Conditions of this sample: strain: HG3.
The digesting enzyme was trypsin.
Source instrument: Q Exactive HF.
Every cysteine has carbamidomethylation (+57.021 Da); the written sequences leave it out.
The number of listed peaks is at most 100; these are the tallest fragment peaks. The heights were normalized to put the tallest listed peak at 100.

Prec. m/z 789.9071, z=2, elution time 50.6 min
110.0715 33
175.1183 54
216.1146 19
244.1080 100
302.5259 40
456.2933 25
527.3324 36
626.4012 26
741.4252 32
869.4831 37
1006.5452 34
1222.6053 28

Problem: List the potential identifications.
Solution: GWLSEHQDVAPALR [99%]

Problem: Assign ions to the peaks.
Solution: y1 = 175.1183 | y4 = 456.2933 | y5 = 527.3324 | y6 = 626.4012 | y7 = 741.4252 | y8 = 869.4831 | y9 = 1006.5452 | y11 = 1222.6053 | b2 = 244.1080 | a2 = 216.1146 | Imm-H = 110.0715

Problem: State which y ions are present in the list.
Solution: y1, y4, y5, y6, y7, y8, y9 and y11.

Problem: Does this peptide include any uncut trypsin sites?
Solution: No missed sites.

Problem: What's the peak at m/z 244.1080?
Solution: Peak at m/z 244.1080, assigned b2: the first 2 residues (GW), charge 1+.